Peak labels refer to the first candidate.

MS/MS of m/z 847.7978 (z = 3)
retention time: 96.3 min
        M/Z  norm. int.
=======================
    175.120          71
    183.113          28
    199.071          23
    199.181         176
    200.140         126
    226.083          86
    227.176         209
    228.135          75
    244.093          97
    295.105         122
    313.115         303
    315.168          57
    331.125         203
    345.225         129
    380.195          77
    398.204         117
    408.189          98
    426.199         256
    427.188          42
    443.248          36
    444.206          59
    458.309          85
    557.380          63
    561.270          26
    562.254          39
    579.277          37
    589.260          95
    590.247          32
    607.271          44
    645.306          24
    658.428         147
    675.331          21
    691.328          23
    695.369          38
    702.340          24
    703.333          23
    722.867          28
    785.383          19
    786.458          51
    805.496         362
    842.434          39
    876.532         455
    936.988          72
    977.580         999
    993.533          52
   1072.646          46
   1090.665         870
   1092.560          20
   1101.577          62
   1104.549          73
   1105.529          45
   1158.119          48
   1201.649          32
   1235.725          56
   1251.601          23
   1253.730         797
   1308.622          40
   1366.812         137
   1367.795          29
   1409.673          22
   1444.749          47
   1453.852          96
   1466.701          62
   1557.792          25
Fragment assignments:
175.12 y1 +R
786.46 y7
1201.65 y11
1444.75 y13 +NE
722.87 y13(2+)
1557.79 y14 +L
936.99 y17(2+) +SDI
993.53 y18(2+) +I
1101.58 y20(2+) +SE
1158.12 y21(2+) +L
227.18 b2 +IL
1092.56 y20-18(2+)
199.18 a2
Suggested sequence: ILLSEISDILNEASEKGQLLEAR
How sure: highly likely, 90%
PTMs: none
Bonds covered: 9 of 22
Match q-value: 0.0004

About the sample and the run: Sample source (organism): Plasmodium falciparum 3D7. Sample details: strain: 3D7. Protease for the digest: trypsin. Tandem mass spectra were obtained on Q Exactive HF-X by means of HCD fragmentation.